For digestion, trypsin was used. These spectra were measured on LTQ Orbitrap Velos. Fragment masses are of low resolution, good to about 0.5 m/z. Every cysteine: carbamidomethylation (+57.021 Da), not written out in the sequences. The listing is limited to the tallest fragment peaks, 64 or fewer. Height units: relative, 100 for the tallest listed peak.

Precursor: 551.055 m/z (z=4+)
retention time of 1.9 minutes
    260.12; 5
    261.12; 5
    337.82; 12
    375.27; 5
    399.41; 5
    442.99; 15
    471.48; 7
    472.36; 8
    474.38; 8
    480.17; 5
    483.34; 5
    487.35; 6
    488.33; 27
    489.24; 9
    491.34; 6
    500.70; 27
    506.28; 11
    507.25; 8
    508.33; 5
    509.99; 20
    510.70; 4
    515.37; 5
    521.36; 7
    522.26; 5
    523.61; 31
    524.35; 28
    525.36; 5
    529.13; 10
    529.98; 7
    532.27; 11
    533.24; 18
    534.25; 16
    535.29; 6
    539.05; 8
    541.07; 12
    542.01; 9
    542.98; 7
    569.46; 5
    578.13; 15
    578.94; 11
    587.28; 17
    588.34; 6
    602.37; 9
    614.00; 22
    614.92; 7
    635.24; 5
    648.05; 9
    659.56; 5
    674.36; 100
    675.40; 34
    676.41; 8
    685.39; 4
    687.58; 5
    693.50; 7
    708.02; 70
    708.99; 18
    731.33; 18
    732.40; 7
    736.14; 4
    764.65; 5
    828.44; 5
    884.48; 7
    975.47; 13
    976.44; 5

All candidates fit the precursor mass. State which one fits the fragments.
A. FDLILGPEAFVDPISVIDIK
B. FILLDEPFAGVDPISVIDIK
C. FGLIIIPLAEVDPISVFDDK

The answer is B.

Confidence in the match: very high
Peak assignments: 674.36 (y6) | 708.02 (b13 2+) | 675.40 (y6 isotope) | 488.33 (y4) | 614.00 (y12 2+) | 731.33 (b6) | 587.28 (y5) | 578.13 (y11 2+) | 442.99 (y8 2+) | 975.47 (b8) | 337.82 (y6 2+) | 489.24 (y4 isotope) | 602.37 (b5) | 884.48 (y8) | 732.40 (b6 isotope) | 487.35 (b4) | 588.34 (y5 isotope) | 260.12 (y2) | 375.27 (y3) | 976.44 (b8 isotope) | 828.44 (b7) | 687.58 (y13 2+)